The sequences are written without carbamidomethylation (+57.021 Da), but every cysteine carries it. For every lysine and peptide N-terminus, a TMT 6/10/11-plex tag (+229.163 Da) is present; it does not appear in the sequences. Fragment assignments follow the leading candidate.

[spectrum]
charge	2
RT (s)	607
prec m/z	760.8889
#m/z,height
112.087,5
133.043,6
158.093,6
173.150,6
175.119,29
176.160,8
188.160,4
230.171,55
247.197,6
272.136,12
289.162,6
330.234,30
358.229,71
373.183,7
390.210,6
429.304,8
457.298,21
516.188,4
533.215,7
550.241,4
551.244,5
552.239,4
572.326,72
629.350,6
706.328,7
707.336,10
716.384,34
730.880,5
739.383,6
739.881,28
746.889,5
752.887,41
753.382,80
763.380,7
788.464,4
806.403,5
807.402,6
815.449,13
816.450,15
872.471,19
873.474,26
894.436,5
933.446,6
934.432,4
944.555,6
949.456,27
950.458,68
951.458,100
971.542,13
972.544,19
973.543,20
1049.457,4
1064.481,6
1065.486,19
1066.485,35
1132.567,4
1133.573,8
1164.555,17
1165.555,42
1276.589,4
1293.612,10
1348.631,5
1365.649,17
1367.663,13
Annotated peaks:
  175.119 y1 +R
  289.162 y2 +N
  390.210 y3 +T
  550.241 y4 +C
  706.328 y6 +GV
  949.456 y9 +GSV
  1064.481 y10 +D
  358.229 b1 +Q
  457.298 b2 +V
  572.326 b3 +D
  629.350 b4 +G
  716.384 b5 +S
  815.449 b6 +V
  872.471 b7 +G
  971.542 b8 +V
  158.093 y1-NH3
  272.136 y2-NH3
  373.183 y3-NH3
  533.215 y4-NH3
  330.234 a1
  429.304 a2
  112.087 imm(R-NH3)
  133.043 imm(C(cam))
  230.171 cleaved tag
Plausible peptides:
* QVDGSVGVCTNR 0.99
Modifications: only the fixed ones
Theoretical neutral mass: 1519.7616 Da
Precursor mass error: +1.1 ppm
Matched intensity: 41%
Cleavages seen: 11 of 11
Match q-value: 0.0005
Taxon: Chlamydomonas reinhardtii

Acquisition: Origin (species): Chlamydomonas reinhardtii. Experimental condition: material: extracellular vesicles from culture medium. The protease here was trypsin. The mass spectrometer used was Orbitrap Fusion, with HCD as the fragmentation method.